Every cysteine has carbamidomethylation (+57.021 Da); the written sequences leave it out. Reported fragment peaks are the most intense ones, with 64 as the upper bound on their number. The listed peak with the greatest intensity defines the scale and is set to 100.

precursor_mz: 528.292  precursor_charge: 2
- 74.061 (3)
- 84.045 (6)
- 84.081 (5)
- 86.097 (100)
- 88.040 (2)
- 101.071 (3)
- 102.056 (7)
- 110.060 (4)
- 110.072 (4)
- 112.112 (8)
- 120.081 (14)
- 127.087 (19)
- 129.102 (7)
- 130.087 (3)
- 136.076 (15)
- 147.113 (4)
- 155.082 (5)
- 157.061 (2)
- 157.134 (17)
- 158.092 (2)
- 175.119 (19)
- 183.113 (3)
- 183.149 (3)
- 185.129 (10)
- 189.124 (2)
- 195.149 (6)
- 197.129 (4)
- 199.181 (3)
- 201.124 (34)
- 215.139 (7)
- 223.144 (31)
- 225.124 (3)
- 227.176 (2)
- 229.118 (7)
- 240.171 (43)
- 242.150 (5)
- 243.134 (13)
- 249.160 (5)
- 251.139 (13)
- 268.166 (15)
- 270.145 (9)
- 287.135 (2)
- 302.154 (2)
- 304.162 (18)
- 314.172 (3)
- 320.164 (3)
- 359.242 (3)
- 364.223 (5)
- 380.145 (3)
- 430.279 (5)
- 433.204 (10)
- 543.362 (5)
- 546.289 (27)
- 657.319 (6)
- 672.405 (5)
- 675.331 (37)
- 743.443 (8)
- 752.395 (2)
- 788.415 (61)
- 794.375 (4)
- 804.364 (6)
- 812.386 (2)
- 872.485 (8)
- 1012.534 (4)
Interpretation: (+26)-QILELEER
Probability: 85%
Lower-ranked matches: none of these (15%)
Mods: an acetaldehyde adduct on the N-terminus | Monoisotopic mass: 1054.5659 Da | Intensity explained: 61% | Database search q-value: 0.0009 | Observed mass: 1054.569 Da | Stretches of unproven order: none
Assignments: 84.045 immonium E-H2O; 86.097 immonium L/I; 101.071 immonium Q; 102.056 immonium E; 127.087 a(1); 155.082 b(1); 158.092 y(1)-NH3; 175.119 y(1); 199.181 int IL-CO; 215.139 int LE-CO; 225.124 int LE-H2O; 227.176 int IL; 240.171 a(2); 243.134 int LE; 251.139 b(2)-NH3; 268.166 b(2); 287.135 y(2)-NH3; 304.162 y(2); 364.223 b(3)-NH3; 433.204 y(3); 546.289 y(4); 657.319 y(5)-H2O; 675.331 y(5); 788.415 y(6)

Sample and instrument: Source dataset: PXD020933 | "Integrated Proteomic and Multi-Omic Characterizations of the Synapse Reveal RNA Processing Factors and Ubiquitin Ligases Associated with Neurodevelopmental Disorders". Organisms in this study: Homo sapiens and Mus musculus. The study maps the composition of the excitatory synapse by proteomics of postsynaptic density (PSD) preparations from human iPSC-derived induced neurons and third-trimester fetal human cortex. It also maps the interactors of the neurodevelopmental disorder proteins CUL3 and DDX3X by immunoprecipitation from adult mouse cortex, with IgG as control. The sample: strain: hiPSC-derived induced neurons; material: induced neurons; time: 3 weeks; extract: postsynaptic density fraction. The sample was digested using trypsin. The spectra come from Q Exactive, and fragmentation was by HCD.